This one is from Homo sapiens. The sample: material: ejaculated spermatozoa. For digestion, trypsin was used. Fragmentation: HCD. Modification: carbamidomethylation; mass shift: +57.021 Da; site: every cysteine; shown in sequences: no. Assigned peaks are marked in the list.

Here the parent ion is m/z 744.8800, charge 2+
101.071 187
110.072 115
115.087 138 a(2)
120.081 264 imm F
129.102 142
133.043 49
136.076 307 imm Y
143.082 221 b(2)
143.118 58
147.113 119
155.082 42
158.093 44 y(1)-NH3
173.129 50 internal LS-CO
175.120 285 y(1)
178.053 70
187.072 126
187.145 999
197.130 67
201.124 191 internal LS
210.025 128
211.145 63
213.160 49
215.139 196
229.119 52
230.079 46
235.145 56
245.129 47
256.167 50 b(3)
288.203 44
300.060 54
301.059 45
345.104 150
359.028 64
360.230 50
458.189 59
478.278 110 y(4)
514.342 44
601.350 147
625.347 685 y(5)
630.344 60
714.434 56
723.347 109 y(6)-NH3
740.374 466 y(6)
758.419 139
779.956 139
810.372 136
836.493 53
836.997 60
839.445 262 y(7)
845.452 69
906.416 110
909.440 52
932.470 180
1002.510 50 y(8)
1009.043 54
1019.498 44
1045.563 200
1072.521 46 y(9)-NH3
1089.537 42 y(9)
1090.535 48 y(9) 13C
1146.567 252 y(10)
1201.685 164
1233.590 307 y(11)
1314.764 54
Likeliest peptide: AALSGSYVN[+0.9840]FGVFR [0.99]
Mods: deamidation on N9
Formula: C69H101N17O20
Calculated monoisotopic mass: 1487.7409 Da
Mass error: +3.1 ppm
Explained intensity: 45%
Backbone bonds with an ion: 10 of 13
Protein: Exportin-7 (XPO7, Q9UIA9)
Protein's organism: Homo sapiens
Order not fixed by the main ion series: G11-F13